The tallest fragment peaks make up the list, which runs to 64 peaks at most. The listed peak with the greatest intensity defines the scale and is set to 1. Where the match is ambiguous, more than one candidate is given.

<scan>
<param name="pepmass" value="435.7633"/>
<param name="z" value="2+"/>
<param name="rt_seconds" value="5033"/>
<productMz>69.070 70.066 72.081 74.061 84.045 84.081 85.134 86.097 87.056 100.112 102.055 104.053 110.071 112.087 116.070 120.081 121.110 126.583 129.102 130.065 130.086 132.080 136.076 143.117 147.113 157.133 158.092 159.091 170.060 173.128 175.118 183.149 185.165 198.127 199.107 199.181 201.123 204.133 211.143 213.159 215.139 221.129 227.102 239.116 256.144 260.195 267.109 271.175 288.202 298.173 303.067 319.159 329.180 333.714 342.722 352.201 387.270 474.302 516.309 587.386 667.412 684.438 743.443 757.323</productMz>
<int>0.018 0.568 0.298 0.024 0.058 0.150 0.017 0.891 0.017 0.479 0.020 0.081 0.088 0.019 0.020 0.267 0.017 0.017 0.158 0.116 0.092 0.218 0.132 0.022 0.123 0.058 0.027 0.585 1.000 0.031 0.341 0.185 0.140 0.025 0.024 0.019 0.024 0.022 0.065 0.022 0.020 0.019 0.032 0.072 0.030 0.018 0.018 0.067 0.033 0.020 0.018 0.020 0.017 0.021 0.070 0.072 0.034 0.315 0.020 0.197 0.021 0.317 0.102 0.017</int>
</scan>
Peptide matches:
#1 WPLSVLR	confident, 99%
Calculated mass: 869.5123 Da
Precursor mass error: -0.3 ppm
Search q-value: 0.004
Peak labels: 70.066 [immonium P], 72.081 [immonium V], 86.097 [immonium L/I], 112.087 [immonium R-17], 158.092 [y1-17], 159.091 [immonium W], 173.128 [LS-28 internal], 175.118 [y1], 183.149 [PL-28 internal], 185.165 [VL-28 internal], 201.123 [LS internal], 211.143 [PL internal], 213.159 [VL internal], 256.144 [a2], 271.175 [y2-17], 288.202 [y2], 298.173 [PLS internal], 333.714 [y6-18^2], 342.722 [y6^2], 387.270 [y3], 474.302 [y4], 587.386 [y5], 667.412 [y6-17], 684.438 [y6]

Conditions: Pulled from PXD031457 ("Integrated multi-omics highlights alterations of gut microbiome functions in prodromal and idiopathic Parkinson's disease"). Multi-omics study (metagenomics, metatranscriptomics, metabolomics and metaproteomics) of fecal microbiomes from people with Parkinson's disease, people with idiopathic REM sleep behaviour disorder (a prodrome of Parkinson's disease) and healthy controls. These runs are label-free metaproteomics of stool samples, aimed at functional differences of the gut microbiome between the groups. Digestion enzyme: trypsin. Instrument: Q Exactive HF.